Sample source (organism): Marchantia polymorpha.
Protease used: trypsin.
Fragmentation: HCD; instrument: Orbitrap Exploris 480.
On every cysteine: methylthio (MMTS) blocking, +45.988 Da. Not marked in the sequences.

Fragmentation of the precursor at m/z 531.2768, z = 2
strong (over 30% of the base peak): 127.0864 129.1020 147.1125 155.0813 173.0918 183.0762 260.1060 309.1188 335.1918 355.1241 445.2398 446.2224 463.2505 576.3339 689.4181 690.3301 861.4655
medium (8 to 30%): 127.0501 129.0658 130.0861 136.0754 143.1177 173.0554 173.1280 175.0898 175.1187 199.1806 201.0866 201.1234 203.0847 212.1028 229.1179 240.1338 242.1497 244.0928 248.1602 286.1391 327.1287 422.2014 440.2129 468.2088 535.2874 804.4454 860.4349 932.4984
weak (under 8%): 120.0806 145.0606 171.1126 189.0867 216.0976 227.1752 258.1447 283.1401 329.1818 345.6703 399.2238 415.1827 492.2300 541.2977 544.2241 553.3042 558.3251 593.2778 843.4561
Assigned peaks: 147.1125 -> y1+; 248.1602 -> y2+; 335.1918 -> y3+; 463.2505 -> y4+; 576.3339 -> y5+; 689.4181 -> y6+; 804.4454 -> y7+; 861.4655 -> y8+; 932.4984 -> y9+; 201.0866 -> b2+; 129.1020 -> y1-H2O+; 130.0861 -> y1-NH3+; 445.2398 -> y4-H2O+; 446.2224 -> y4-NH3+; 558.3251 -> y5-H2O+; 843.4561 -> y8-H2O+; 183.0762 -> b2-H2O+; 355.1241 -> b4-H2O+; 468.2088 -> b5-H2O+; 173.0918 -> a2+; 129.0658 -> int AG; 145.0606 -> int GD-CO; 173.0554 -> int GD; 189.0867 -> int ST; 199.1806 -> int LL-CO; 201.1234 -> int DL-CO; 216.0976 -> int QS; 227.1752 -> int LL; 229.1179 -> int DL; 242.1497 -> int LQ; 244.0928 -> int AGD; 286.1391 -> int GDL; 329.1818 -> int LQS; 399.2238 -> int GDLL
Interpretation: EAGDLLQSTK [very strong]
Modifications: none
Formula: C44H76N12O18
Matched intensity: 67%
Bond coverage: 9 of 9
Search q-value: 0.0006